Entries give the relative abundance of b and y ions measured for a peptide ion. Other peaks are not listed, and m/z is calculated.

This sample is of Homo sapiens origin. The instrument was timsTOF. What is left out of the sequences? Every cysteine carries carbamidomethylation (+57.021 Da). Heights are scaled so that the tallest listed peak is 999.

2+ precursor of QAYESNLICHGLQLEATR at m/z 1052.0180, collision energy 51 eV
363.166, Intensität 999 [b(3)]
1184.584, Intensität 898 [y(10)]
1297.668, Intensität 542 [y(11)]
1024.553, Intensität 525 [y(9)]
887.495, Intensität 440 [y(8)]
589.330, Intensität 390 [y(5)]
919.452, Intensität 152 [b(8)]

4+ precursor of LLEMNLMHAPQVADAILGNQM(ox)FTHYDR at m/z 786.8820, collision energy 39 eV
838.384, Intensität 999 [y(6)]
527.265, Intensität 976 [b(9)++]
295.638, Intensität 897 [y(4)++]
985.420, Intensität 677 [y(7)]
356.218, Intensität 582 [b(3)]
227.175, Intensität 551 [b(2)]
642.775, Intensität 464 [y(10)++]
1113.478, Intensität 456 [y(8)]
714.385, Intensität 433 [b(6)]
755.859, Intensität 401 [y(12)++]
782.387, Intensität 401 [b(14)++]
691.316, Intensität 378 [y(5)]
699.317, Intensität 338 [y(11)++]
1053.522, Intensität 244 [b(9)]
614.264, Intensität 94 [y(9)++]

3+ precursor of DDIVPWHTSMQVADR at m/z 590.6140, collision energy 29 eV
664.314, Intensität 999 [y(11)++]
460.251, Intensität 839 [y(4)]
522.748, Intensität 786 [y(9)++]
713.848, Intensität 666 [y(12)++]
907.430, Intensität 586 [y(8)]
1044.489, Intensität 579 [y(9)]
655.795, Intensität 573 [b(11)++]
615.788, Intensität 533 [y(10)++]
806.383, Intensität 533 [y(7)]
231.061, Intensität 500 [b(2)]
344.145, Intensität 480 [b(3)]
770.390, Intensität 386 [y(13)++]
588.310, Intensität 333 [y(5)]
863.405, Intensität 333 [b(7)]
361.183, Intensität 320 [y(3)]
443.214, Intensität 313 [b(4)]
719.350, Intensität 160 [y(6)]